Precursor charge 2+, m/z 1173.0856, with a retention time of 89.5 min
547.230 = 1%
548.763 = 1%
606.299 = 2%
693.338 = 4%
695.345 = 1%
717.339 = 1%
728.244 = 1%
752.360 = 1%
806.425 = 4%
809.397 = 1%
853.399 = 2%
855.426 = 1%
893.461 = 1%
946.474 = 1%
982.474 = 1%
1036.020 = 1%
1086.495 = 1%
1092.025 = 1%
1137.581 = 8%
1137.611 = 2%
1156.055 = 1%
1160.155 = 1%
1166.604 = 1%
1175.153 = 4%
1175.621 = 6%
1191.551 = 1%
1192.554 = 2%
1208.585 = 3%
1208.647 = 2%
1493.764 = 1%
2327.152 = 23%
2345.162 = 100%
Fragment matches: 2345.162 [parent] | 1137.581 [y11] | 693.338 [y7] | 806.425 [y8] | 1208.585 [b10] | 853.399 [b7] | 606.299 [y6] | 1191.551 [b10-NH3] | 752.360 [b6] | 893.461 [y9]
Putative IDs:
1) QFLFTDTQNLPFSLSDGSTVK (highly likely, 90%)
Mass error: -0.9 ppm

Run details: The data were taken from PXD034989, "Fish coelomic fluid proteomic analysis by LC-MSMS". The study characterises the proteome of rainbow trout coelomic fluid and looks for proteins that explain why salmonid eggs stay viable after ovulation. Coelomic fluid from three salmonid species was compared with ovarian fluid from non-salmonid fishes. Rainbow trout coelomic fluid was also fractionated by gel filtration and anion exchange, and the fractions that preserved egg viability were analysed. Protease used: trypsin. Spectra were acquired on timsTOF Pro.